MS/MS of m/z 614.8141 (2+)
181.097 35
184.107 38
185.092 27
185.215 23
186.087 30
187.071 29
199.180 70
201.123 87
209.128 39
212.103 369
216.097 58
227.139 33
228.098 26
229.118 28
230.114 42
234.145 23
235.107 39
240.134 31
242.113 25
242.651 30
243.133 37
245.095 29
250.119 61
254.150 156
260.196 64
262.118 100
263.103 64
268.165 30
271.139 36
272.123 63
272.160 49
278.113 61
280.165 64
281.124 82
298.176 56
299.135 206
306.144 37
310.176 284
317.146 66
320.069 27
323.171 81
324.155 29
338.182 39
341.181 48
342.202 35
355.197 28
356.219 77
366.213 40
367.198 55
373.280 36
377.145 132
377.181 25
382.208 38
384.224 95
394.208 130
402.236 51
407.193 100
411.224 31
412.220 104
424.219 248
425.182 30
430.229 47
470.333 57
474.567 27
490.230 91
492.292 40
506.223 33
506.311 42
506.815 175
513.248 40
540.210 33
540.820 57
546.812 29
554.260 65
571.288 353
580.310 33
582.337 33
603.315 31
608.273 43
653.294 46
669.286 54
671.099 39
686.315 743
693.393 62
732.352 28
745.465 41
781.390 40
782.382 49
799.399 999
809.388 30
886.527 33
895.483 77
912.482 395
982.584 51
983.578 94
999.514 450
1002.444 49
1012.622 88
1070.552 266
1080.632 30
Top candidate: GTASLIDFNYK
Estimated confidence: near certain
Mods: none; Calculated mass: 1227.6136 Da; Precursor mass error: +0.1 ppm; Matched intensity: 65%; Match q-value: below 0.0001; Protein: Sulfide dehydrogenase, flavoprotein subunit, putative (CT1025, Q8KDM1); Protein's organism: Chlorobaculum tepidum; Order not shown by the fragments: G1-T2, Y10-K11
Peak assignments:
- y6, 799.399
- y5, 686.315
- y8, 999.514
- y7, 912.482
- b3-H2O, 212.103
- y4, 571.288
- y2, 310.176
- y9, 1070.552
- y3, 424.219
- b4-H2O, 299.135
- int ASL-H2O, 254.150
- int DFN, 377.145
- b5-H2O, 412.220
- int FN, 262.118
- y3-NH3, 407.193
- int IDFN, 490.230
- int SL, 201.123
- b4, 317.146
- y4-NH3, 554.260
- int DF, 263.103
- int NY-CO, 250.119
- int NY, 278.113
- y5-NH3, 669.286
- a5, 402.236
- int ASL, 272.160
- b5, 430.229
- b3, 230.114
- y6-H2O, 781.390
- int DF-CO, 235.107
- int LID, 342.202
- int DFNY, 540.210
- int FNY, 425.182
- int ID, 229.118

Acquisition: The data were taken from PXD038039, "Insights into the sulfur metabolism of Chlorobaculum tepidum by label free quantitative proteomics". Sample origin: Chlorobaculum tepidum TLS. Recorded for this sample: material: whole cell lysate; time: 20 hours post incubation. Peptides were generated by digestion with trypsin. Fragmentation by HCD.